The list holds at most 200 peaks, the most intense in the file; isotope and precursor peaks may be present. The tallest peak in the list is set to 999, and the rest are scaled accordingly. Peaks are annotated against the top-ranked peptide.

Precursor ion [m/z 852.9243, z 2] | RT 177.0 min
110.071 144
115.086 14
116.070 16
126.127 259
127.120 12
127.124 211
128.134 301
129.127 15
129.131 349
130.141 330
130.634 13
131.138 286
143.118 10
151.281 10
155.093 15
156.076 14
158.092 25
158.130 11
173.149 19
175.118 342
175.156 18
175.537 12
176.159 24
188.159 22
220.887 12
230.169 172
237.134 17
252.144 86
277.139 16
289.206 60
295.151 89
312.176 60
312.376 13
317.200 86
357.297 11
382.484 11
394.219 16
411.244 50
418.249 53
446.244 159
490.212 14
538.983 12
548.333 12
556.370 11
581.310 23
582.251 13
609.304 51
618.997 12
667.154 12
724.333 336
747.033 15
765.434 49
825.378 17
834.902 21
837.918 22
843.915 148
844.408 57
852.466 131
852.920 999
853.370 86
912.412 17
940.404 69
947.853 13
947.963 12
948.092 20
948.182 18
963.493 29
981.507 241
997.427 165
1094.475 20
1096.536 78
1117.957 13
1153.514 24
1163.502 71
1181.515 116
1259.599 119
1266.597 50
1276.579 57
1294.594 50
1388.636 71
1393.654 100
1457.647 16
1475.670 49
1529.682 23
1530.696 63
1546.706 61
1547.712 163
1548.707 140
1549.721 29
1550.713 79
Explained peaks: y1 at 175.118, y2 at 312.176, y3 at 411.244, y7 at 765.434, y9 at 981.507, y10 at 1096.536, y11 at 1259.599, y12 at 1388.636, b1 at 317.200, b2 at 446.244, b3 at 609.304, b4 at 724.333, b6 at 940.404, b7 at 997.427, b8 at 1094.475, b9 at 1181.515, b10 at 1294.594, b11 at 1393.654, y1-NH3 at 158.092, y2-NH3 at 295.151, y3-NH3 at 394.219, y9-H2O at 963.493, b9-H2O at 1163.502, b10-H2O at 1276.579, a1 at 289.206, a2 at 418.249, a3 at 581.310, a6 at 912.412, a9 at 1153.514, a10 at 1266.597, prec-H2O++ at 843.915, prec++ at 852.920, internal VH at 237.134, H immonium at 110.071, cleaved tag at 230.169, reporter at 126.127, reporter at 127.120, reporter at 127.124, reporter at 128.134, reporter at 129.127, reporter at 129.131, reporter at 130.141, reporter at 131.138
Possible identities:
* [TMT6plex]-SEYDESGPSIVHR, probability 0.99
Mods: a TMT 6/10/11-plex tag on the N-terminus | Elemental formula: C70[13C]4H114N19[15N]O26 | Monoisotopic mass: 1703.8318 Da | Error: +1.3 ppm | Explained intensity: 80% | Organism: Chlamydomonas reinhardtii | Precursor neutral mass: 1703.834 Da

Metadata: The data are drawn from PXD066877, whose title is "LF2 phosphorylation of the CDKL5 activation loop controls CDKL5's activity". The sample material stems from Chlamydomonas reinhardtii. Sample conditions: method: TMT 6-plex, Q Exactive Plus. Digest: trypsin. Dissociation method: HCD.